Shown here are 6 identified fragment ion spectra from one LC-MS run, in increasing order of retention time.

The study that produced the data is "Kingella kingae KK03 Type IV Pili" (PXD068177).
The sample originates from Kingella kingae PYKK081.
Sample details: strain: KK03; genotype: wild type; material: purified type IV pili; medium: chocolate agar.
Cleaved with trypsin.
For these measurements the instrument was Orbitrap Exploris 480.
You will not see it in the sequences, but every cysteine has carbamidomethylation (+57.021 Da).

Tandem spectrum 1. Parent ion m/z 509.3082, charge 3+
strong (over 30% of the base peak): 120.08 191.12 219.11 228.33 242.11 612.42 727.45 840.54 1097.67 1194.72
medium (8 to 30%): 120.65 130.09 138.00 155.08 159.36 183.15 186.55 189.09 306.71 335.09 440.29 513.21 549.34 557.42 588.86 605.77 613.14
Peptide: AFLPGSLLDVRPIK (90%)
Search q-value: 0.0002; Protein: 30S ribosomal protein S1 (rpsA, A0AAX2J4W9); Position in protein: 128-141
Fragment annotation:
y5 612.42
y5 2+ 306.71
y6 727.45
y7 840.54
y10 1097.67
y10 2+ 549.34
y11 1194.72
b2 219.11
y1-NH3 130.09
y11-H2O 2+ 588.86
a2 191.12
PG internal 155.08
PGS internal 242.11
imm. F 120.08

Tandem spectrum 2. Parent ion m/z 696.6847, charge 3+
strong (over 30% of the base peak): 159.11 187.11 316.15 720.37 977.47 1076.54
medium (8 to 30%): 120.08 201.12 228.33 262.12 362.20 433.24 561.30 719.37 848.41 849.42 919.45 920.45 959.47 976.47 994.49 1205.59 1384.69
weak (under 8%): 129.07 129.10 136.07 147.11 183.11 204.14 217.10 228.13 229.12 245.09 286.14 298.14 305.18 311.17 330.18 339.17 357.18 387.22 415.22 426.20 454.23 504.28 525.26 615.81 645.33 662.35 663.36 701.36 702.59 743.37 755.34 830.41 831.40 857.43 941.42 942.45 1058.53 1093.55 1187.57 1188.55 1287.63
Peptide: FNIIDTPGHVDFTVEVER (90%)
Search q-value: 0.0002; Protein: Elongation factor G (fusA, A0AAX2J1M0); Position in protein: 84-101
Fragment annotation:
y8 994.49
y9 1093.55
y10 2+ 615.81
y11 1287.63
y12 1384.69
y13 2+ 743.37
y15 2+ 857.43
b2 262.12
y8-H2O 976.47
y15-H2O 2+ 848.41
b2-NH3 245.09
b9-H2O 977.47
b10-H2O 1076.54
imm. F 120.08
Likely also present: SVEVGAEGTGAAGTGK (2+, m/z 695.84): y1 147.11, b2 187.11, y2 204.14, y3 305.18, b3 316.15, y4 362.20, b4 415.22, y5 433.24, y6 504.28, y7 561.30, y8 662.35, y9 719.37, y11 919.45

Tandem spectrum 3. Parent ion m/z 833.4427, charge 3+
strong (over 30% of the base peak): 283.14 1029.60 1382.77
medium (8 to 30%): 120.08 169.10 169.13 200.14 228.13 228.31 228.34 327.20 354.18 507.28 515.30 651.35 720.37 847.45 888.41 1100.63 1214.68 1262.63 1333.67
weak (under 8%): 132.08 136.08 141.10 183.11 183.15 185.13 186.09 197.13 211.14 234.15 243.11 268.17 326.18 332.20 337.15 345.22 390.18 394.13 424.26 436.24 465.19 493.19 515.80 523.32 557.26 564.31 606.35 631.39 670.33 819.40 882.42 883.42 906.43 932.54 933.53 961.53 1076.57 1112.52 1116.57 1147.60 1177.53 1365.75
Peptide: NLVDDYVSPLPANAPVINVATTSK (99%)
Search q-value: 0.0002; Protein: ABC transporter arginine-binding protein (artI_2, A0AAX2J1X4); Position in protein: 52-75
Fragment annotation:
y2 234.15
y4 436.24
y5 507.28
y6 606.35
y9 932.54
y10 1029.60
y10 2+ 515.30
y11 1100.63
y12 1214.68
y14 1382.77
b2 228.13
b3 327.20
b5 557.26
b7 819.40
b8 906.43
b10 1116.57
y14-NH3 1365.75
b8-H2O 888.41
a2 200.14
PA-CO internal 141.10
PA internal 169.10
PV-CO internal 169.13
PL-CO internal 183.15
AN internal 186.09
PV internal 197.13
PL internal 211.14
APV internal 268.17
PAN internal 283.14
PANA internal 354.18
PVIN internal 424.26
VDDY internal 493.19
PVINV internal 523.32
imm. Y 136.08

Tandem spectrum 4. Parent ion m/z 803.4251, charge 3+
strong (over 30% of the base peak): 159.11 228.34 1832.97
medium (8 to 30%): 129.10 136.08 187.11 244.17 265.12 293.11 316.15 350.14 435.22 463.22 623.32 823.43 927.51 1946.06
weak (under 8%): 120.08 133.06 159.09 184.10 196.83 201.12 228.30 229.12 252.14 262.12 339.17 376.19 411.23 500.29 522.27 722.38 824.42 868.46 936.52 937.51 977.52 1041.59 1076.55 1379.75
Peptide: YEGIIPALESSHALAWAVANAPK (90%)
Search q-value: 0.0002; Protein: Tryptophan synthase beta chain (trpB, A0AAX2J563); Position in protein: 349-371
Fragment annotation:
y2 244.17
y5 500.29
y9 927.51
y17 2+ 868.46
y18 1832.97
y19 1946.06
b2 293.11
b3 350.14
b4 463.22
y1-H2O 129.10
a2 265.12
a4 435.22
PALE internal 411.23
imm. Y 136.08
imm. W 159.09

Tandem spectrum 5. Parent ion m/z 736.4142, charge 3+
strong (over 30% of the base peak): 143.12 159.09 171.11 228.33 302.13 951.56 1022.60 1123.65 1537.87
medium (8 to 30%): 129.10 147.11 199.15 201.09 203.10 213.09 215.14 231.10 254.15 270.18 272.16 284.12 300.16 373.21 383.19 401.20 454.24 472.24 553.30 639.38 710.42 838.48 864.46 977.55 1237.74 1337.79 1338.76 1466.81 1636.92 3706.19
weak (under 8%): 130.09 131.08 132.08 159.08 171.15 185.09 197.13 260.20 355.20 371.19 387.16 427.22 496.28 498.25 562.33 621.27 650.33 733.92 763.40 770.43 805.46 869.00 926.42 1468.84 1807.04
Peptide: GLTEAVVAETITALQAHELIK (99%)
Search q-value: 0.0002; Protein: RNA-binding protein HI_1333 (NCTC10529_00990, A0AAX2J324); Position in protein: 32-52
Fragment annotation:
y1 147.11
y2 260.20
y5 639.38
y6 710.42
y7 838.48
y8 951.56
y9 1022.60
y10 1123.65
y10 2+ 562.33
y12 1337.79
y13 1466.81
y13 2+ 733.92
y14 1537.87
y15 1636.92
y17 1807.04
b2 171.11
b3 272.16
b4 401.20
b5 472.24
y1-H2O 129.10
y1-NH3 130.09
b3-H2O 254.15
b4-H2O 383.19
b5-H2O 454.24
b6-H2O 553.30
a2 143.12
a4 373.21
VV-CO internal 171.15
LT-H2O internal 197.13
VV internal 199.15
EA internal 201.09
TE-CO internal 203.10
TE-H2O internal 213.09
LT internal 215.14
TE internal 231.10
AVV internal 270.18
TEA-H2O internal 284.12
EAV internal 300.16
TEA internal 302.13

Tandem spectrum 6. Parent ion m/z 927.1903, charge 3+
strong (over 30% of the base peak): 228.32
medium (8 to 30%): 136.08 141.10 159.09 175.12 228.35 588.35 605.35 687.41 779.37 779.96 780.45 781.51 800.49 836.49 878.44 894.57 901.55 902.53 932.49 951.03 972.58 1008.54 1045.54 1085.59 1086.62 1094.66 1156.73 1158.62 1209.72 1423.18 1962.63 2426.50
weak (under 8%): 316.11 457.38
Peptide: TSRPLLIIAEDVEGEALATLVVNSIR (90%)
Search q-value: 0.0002
Fragment annotation:
y1 175.12
y5 588.35
y6 687.41
y7 800.49
y8 901.55
y9 972.58
b7 781.51
b8 894.57
b10 1094.66
b11 2+ 605.35
AED internal 316.11